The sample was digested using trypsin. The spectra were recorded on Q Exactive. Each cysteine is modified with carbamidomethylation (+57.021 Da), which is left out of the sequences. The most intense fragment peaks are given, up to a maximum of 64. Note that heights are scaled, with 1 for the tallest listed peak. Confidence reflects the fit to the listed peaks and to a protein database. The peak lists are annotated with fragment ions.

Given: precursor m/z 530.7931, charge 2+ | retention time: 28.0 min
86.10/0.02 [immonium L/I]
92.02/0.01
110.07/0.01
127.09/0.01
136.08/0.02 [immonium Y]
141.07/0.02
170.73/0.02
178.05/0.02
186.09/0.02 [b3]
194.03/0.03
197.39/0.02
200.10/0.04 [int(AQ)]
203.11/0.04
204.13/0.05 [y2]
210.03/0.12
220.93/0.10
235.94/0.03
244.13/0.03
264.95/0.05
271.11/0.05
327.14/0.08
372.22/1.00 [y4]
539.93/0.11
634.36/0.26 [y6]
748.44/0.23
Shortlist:
#1 GGAQLYVPAGK, 90%
PTMs: none; Molecular formula: C48H77N13O14; Precursor mass error: +0.3 ppm; Intensity explained: 59%; Bond coverage: 4 of 10; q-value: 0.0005; Neutral mass: 1059.572 Da; Residues whose order the peaks leave open: G1-A3, Q4-L5, Y6-V7, P8-A9, G10-K11